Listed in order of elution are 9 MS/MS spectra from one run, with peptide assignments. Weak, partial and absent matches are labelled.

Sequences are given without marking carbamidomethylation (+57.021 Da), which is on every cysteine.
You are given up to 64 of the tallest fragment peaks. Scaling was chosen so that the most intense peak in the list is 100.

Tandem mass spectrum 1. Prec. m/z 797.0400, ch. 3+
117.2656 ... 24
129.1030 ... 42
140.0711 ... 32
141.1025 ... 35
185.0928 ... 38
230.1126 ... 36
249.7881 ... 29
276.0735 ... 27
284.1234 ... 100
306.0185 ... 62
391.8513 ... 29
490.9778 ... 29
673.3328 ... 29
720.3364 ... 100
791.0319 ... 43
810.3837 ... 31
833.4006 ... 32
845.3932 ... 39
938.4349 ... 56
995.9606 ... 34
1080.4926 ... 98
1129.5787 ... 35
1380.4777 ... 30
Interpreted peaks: -
First choice: unknown
Precursor neutral mass: 2388.098 Da

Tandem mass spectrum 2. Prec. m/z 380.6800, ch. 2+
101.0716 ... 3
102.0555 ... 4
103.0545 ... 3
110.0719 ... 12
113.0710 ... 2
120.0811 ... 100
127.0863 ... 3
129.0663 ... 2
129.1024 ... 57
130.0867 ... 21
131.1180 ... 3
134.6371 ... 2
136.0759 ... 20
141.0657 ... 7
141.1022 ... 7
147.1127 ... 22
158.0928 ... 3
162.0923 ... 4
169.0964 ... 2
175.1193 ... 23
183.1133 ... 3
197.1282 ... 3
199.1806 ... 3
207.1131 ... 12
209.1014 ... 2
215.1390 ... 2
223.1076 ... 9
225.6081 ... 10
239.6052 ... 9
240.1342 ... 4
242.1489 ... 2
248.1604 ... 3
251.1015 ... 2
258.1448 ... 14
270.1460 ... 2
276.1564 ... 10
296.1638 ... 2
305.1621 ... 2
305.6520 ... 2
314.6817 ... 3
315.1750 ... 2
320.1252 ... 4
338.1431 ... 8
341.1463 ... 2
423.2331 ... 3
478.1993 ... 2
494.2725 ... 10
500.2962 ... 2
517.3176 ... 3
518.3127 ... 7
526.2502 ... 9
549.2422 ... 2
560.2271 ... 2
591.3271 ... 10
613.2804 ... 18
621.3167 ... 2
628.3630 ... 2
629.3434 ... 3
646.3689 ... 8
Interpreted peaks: -
First choice: unknown
Precursor neutral mass: 759.345 Da

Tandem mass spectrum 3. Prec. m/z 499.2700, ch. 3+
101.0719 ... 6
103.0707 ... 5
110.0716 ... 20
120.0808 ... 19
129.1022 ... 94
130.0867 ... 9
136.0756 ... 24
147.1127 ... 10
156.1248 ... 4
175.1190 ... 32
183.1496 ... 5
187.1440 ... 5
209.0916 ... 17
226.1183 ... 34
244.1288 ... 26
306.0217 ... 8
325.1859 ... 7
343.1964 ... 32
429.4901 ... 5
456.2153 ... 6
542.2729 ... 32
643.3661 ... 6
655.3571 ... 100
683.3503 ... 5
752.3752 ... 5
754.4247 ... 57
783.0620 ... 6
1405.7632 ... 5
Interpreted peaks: -
First choice: no reliable match
Precursor neutral mass: 1494.788 Da

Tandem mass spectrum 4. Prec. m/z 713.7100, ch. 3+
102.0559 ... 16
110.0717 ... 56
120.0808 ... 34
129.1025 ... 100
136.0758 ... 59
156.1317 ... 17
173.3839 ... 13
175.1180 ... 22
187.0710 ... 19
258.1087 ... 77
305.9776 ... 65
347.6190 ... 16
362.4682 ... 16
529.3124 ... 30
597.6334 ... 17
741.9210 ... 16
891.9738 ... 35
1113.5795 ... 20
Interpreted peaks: [(529.3124, "y4"), (1113.5795, "y9"), (741.9210, "y12 2+ +KIQ"), (891.9738, "y14 2+ +WN"), (187.0710, "b2 +AD"), (258.1087, "b3 +A"), (129.1025, "y1-H2O"), (102.0559, "immonium E")]
First choice: ADAVWNKIQEENVIPREK (prob. 0.90)
Modified residues: none; Chemical formula: C94H151N27O30; Explained intensity: 50%; Organism: Homo sapiens; Precursor neutral mass: 2138.108 Da

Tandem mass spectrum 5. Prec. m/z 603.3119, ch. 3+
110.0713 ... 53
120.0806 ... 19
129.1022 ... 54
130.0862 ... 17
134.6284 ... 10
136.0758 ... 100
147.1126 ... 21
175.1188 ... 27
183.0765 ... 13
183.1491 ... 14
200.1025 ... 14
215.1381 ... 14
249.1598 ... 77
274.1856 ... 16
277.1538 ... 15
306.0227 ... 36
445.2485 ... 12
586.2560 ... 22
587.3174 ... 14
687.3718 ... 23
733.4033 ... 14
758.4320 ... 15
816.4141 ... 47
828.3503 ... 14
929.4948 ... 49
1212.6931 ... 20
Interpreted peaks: -
First choice: no peptide assigned
Precursor neutral mass: 1806.914 Da

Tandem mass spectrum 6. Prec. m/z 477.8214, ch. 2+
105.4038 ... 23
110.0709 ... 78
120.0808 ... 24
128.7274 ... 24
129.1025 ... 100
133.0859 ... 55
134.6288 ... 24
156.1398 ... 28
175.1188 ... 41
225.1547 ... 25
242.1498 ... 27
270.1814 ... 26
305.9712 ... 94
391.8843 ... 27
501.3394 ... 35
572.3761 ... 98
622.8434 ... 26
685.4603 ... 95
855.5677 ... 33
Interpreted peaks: [(501.3394, "y4"), (572.3761, "y5 +A"), (685.4603, "y6 +L"), (855.5677, "y8 +GI"), (270.1814, "b3 +VGI"), (129.1025, "a2"), (242.1498, "internal IQ")]
First choice: VGILAIQLK (prob. 0.90)
Modified residues: none; Chemical formula: C45H83N11O11; Explained intensity: 47%; Organism: Homo sapiens; Precursor neutral mass: 953.628 Da

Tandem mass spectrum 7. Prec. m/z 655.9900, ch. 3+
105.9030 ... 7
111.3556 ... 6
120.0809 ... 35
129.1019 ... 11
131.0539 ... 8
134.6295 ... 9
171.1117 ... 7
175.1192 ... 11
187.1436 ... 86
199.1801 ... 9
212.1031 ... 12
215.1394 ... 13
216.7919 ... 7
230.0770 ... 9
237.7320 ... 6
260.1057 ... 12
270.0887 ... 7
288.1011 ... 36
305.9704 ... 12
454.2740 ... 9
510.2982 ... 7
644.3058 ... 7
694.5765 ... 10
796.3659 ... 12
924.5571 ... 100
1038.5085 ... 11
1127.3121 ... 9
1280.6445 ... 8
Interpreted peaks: -
First choice: unknown
Precursor neutral mass: 1964.948 Da

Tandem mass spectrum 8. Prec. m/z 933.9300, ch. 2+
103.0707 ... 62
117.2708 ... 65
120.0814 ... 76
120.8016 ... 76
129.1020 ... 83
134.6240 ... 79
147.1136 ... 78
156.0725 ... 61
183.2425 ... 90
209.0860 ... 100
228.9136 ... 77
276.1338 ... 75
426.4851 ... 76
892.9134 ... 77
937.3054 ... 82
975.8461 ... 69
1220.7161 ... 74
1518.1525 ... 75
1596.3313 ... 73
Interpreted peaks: -
First choice: unassigned
Precursor neutral mass: 1865.845 Da

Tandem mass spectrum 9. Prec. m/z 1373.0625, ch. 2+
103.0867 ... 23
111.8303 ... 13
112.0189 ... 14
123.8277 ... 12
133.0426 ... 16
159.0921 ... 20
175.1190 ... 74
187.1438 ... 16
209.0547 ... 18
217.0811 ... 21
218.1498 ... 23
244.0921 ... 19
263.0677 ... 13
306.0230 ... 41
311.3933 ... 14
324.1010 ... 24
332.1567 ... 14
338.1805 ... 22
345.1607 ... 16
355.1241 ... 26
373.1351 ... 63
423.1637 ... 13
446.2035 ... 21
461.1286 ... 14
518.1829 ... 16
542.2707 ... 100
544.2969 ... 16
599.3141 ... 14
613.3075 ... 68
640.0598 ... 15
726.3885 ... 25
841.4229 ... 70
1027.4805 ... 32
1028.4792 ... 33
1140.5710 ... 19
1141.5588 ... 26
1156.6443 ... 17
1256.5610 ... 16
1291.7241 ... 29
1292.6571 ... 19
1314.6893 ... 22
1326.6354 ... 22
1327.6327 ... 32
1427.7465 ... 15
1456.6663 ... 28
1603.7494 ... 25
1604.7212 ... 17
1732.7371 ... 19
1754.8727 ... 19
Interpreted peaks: -
First choice: unidentified
Precursor neutral mass: 2744.110 Da

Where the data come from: The sample originates from Homo sapiens. The sample: run type: fraction series; material: kidney cortex biopsy, pooled; fraction: gel slice 06. enzyme=trypsin. Measurements were performed with Q Exactive HF as the instrument.